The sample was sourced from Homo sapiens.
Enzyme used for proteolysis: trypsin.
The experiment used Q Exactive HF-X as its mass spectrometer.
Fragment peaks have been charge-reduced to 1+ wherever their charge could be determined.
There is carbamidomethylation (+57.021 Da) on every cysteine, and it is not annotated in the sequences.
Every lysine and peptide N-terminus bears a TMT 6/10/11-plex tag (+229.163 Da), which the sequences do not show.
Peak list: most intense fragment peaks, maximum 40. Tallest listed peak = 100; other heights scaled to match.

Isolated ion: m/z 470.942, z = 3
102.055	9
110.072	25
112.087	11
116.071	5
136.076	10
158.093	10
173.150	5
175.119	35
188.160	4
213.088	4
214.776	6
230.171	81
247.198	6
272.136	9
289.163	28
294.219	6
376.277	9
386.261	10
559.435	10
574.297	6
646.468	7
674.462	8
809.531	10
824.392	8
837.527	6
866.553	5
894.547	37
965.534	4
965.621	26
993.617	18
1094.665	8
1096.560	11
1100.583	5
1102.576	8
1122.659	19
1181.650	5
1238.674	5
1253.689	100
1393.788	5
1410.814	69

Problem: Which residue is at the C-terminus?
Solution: Arginine (R).

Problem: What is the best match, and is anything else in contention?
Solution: KSYGVENR
ID confidence: high, 99%

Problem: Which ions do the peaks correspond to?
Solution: {"102.055": "immonium E", "112.087": "immonium R-NH3", "136.076": "immonium Y", "158.093": "y1-NH3", "175.119": "y1", "230.171": "whole tag", "272.136": "y2-NH3", "289.163": "y2", "294.219": "b1^2", "559.435": "a1", "574.297": "y5", "646.468": "a2", "674.462": "b2", "809.531": "a3", "824.392": "y7", "837.527": "b3", "866.553": "a4", "894.547": "b4", "965.621": "a5", "993.617": "b5", "1094.665": "a6", "1122.659": "b6", "1410.814": "p"}

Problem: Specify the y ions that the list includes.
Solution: y1, y2, y5 and y7.

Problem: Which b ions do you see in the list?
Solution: b1, b2, b3, b4, b5 and b6.

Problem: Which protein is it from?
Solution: Retinoic acid-induced protein 3 (GPRC5A, Q8NFJ5), residues 291 to 298.

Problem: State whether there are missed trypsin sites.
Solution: 1 missed, following K1.